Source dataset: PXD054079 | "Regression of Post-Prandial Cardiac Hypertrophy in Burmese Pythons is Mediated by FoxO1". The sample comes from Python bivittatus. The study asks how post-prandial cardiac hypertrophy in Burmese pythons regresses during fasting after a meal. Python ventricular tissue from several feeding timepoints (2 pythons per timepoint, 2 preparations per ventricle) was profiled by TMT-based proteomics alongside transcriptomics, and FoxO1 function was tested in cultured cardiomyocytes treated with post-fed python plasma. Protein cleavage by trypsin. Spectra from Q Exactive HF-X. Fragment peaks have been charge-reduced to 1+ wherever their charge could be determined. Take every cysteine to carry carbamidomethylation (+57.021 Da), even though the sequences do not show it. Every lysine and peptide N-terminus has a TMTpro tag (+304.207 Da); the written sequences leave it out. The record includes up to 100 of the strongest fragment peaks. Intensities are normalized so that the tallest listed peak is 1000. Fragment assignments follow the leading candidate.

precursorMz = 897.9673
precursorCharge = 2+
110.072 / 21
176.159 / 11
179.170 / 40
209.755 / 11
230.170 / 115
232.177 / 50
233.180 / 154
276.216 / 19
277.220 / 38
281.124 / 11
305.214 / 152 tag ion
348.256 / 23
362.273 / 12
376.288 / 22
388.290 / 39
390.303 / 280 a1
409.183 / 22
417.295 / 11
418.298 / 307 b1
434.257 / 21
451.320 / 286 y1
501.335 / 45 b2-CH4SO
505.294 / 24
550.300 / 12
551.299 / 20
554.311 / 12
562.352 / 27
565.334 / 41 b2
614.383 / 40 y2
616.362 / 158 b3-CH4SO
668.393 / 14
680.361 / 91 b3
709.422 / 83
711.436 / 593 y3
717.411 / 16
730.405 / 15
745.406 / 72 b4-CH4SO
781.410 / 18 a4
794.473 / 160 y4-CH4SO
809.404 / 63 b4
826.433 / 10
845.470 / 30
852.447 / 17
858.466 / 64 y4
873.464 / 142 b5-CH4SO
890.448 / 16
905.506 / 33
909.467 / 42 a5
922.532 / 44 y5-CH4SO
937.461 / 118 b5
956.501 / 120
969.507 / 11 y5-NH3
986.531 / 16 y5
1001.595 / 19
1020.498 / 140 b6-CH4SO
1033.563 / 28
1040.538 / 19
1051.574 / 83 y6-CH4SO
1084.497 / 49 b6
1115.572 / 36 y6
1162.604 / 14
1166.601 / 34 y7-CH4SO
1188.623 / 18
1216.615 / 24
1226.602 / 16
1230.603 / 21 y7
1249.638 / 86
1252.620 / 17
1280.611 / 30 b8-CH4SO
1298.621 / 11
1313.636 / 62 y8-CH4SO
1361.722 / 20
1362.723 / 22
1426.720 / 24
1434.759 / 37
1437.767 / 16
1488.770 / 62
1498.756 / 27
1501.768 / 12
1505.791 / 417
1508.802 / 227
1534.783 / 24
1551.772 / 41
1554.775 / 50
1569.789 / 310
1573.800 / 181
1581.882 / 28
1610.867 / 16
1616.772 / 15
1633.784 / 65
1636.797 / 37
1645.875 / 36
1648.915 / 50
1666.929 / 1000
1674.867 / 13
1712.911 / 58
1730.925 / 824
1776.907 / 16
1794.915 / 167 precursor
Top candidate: IM(ox)DEQM(ox)PYK - 99%
Chemical formula: C66[13C]14H129N13[15N]4O24S2 | Precursor mass error: +0.6 ppm | Bond coverage: 8 of 8 | Source protein: Microtubule-associated protein (MAP4, A0A9F5IVT9) | Species: Python bivittatus | Order not shown by the fragments: none